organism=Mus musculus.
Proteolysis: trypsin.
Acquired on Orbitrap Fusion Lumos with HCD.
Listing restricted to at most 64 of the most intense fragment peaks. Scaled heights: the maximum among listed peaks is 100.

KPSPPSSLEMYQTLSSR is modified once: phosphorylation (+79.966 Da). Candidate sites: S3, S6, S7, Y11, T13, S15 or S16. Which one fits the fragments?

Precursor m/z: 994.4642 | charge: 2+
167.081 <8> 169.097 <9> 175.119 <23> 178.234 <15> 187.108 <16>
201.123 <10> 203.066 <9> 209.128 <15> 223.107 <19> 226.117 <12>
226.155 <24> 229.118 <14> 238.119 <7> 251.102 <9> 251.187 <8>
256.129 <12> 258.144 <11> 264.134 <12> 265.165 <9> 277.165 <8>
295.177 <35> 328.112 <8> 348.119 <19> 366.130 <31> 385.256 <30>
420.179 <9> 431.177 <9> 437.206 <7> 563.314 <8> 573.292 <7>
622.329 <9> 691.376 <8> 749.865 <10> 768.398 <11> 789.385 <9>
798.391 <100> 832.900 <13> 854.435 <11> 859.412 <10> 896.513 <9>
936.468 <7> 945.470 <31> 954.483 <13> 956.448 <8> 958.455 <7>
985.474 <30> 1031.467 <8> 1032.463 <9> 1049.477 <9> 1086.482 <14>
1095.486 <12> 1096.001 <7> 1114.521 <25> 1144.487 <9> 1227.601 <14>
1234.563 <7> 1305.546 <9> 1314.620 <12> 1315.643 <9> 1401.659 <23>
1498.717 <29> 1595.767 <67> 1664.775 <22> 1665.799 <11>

The site of modification is S3; the peptide is KPS[Phospho]PPSSLEMYQTLSSR. Agreement with y14++ at 798.391, y13 at 1498.717 and y14 at 1595.767 is found for S3 but not for S6. The observation of y14++ at 798.391, y13 at 1498.717 and y14 at 1595.767 is consistent with S3 and inconsistent with S7. y14++ at 798.391, y13 at 1498.717 and y14 at 1595.767 can be matched with the modification on S3, but not with it on Y11.

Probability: 85%
Other candidates: PKS[Phospho]PPSSLEMYQTLSSR [10%]
Fragment assignments (best match): y1 at 175.119, y5 at 563.314, y6 at 691.376, y7 at 854.435, y8 at 985.474, y9 at 1114.521, y10 at 1227.601, y12 at 1401.659, y13 at 1498.717, y13++ at 749.865, y14 at 1595.767, y14++ at 798.391, b2 at 226.155, y14-H2O++ at 789.385, y15-H3PO4++ at 832.900, b2-NH3 at 209.128, b3-H3PO4 at 295.177, precursor-H3PO4++ at 945.470, int(SL) at 201.123